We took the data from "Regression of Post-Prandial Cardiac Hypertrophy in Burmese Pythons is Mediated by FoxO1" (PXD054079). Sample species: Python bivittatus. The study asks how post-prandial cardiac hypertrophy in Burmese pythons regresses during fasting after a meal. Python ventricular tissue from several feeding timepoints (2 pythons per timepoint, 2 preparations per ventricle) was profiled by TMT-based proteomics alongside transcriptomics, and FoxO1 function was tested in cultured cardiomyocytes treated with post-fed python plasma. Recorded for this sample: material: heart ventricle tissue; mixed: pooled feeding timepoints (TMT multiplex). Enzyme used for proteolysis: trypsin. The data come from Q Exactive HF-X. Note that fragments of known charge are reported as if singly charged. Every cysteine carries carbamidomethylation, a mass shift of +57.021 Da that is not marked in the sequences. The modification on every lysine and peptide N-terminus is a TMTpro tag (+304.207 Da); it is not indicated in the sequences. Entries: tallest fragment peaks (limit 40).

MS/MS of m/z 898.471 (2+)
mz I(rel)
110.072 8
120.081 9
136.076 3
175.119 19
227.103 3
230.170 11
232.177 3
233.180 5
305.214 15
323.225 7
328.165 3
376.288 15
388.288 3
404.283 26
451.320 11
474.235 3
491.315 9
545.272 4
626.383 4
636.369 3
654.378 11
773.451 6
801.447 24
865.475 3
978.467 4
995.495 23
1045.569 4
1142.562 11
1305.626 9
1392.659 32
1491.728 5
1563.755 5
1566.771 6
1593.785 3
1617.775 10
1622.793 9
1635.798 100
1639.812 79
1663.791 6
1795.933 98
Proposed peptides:
  VSYFPFTQAFER 0.99
Modifications: only the fixed ones | Molecular formula: C80[13C]7H123N17[15N]2O22 | Calculated mass: 1794.9266 Da | Cleavages seen: 6 of 11 | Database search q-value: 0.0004 | From protein: Selenoprotein N (SELENON, A0A9F2RAS7) | Residues: 341-352 | Species: Python bivittatus | Precursor neutral mass: 1794.927 Da | Residues whose order the peaks leave open: P5-F6, T7-E11
Fragment annotation: 1795.933 = precursor, 1392.659 = y11, 404.283 = b1, 801.447 = b4, 995.495 = y8, 175.119 = y1, 305.214 = whole tag, 376.288 = a1, 654.378 = b3, 1142.562 = y9, 1305.626 = y10, 491.315 = b2, 120.081 = F immonium, 773.451 = a4, 626.383 = a3, 1045.569 = b6, 978.467 = y8-17, 545.272 = int PFTQA, 474.235 = int PFTQ, 136.076 = Y immonium, 636.369 = b3-18